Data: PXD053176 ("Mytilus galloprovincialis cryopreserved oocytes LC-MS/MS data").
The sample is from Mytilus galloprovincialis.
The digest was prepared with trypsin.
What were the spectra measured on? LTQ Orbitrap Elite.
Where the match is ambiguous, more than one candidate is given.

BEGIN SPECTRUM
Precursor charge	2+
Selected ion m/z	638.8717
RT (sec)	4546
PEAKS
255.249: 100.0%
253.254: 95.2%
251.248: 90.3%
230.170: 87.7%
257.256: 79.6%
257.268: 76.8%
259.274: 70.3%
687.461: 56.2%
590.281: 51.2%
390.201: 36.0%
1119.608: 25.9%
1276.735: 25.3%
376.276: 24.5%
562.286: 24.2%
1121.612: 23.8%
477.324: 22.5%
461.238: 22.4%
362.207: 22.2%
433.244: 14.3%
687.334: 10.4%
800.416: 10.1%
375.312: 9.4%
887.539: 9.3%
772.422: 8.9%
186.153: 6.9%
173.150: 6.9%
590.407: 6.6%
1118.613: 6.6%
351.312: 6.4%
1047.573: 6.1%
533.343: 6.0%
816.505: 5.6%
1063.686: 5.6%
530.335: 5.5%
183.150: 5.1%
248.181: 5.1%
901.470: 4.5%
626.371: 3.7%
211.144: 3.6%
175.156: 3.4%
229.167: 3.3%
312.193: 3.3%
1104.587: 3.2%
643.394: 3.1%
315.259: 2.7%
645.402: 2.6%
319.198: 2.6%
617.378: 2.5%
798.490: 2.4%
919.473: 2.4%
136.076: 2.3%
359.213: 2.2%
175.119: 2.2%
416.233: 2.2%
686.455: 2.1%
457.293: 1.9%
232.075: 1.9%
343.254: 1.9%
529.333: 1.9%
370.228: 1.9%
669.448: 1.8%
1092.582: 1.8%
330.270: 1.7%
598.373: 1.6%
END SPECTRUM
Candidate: (tmt)-C(cam)AEPLTK(tmt)
Certainty: very high
PTMs: a TMT 6/10/11-plex tag on the N-terminus, carbamidomethylation on C1 and a TMT 6/10/11-plex tag on K7 | Elemental formula: C50[13C]8H99N11[15N]2O16S | Theoretical neutral mass: 1275.7263 Da | Precursor error: +2.0 ppm | Intensity explained: 39% | Backbone bonds with an ion: 6 of 6 | Source protein: Protein FAM136A (MGAL_10B013785, A0A8B6EIP6) | Protein positions: 36-42 | Observed mass: 1275.729 Da
Fragment matches: 230.17 is cleaved tag, 687.46 is y4, 590.28 is b3, 390.20 is b1, 1276.74 is p, 376.28 is y1, 562.29 is a3, 477.32 is y2, 461.24 is b2, 362.21 is a1, 433.24 is a2, 687.33 is b4, 800.42 is b5, 887.54 is y6, 772.42 is a5, 590.41 is y3, 816.51 is y5, 901.47 is b6, 312.19 is internal PLT, 798.49 is y5-H2O, 669.45 is y4-H2O